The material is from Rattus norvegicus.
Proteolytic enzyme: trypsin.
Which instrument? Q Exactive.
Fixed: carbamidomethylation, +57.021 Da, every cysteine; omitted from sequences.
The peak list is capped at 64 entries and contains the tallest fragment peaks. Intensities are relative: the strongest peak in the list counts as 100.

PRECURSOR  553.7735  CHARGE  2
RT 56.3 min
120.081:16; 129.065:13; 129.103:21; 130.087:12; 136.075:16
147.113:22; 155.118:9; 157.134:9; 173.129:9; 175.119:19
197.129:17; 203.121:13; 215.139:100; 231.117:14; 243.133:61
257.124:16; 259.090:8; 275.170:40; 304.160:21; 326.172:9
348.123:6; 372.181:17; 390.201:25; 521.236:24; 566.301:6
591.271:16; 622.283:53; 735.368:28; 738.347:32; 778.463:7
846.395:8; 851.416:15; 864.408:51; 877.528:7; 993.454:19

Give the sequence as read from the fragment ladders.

A precursor at m/z 553.7735 with charge 2+ means a neutral mass of 1105.532 Da.

For the y series, read from the C-terminus and start from water plus a proton (19.018):
y1 147.113: +128.095 = K
y? 275.170: +128.057 = possibly Q, or A + G
y? 390.201: +115.031 = D
y? 521.236: +131.035 = M
y? 622.283: +101.047 = T
y? 735.368: +113.085 = L/I
y? 864.408: +129.040 = E
y? 993.454: +129.046 = E
From the final y ion to the full peptide (MH+): 113.09 = L/I

Sequence with mass gaps: LEELTMD<gap 128.057>K. L stands for leucine or isoleucine, which have the same mass.

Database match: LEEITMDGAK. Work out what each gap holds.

GA accounts for the 128.057 gap (calc. 128.059).
Total: 1105.533 Da calculated, 1105.532 Da from the precursor.

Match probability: 0.99
Ions assigned: 147.113 [y(1)]; 275.170 [y(3)]; 390.201 [y(4)]; 521.236 [y(5)]; 622.283 [y(6)]; 735.368 [y(7)]; 864.408 [y(8)]; 993.454 [y(9)]; 243.133 [b(2)]; 129.103 [y(1)-H2O]; 130.087 [y(1)-NH3]; 846.395 [y(8)-H2O]; 215.139 [a(2)]; 129.065 [GA internal]; 259.090 [EE internal]; 348.123 [TMD internal]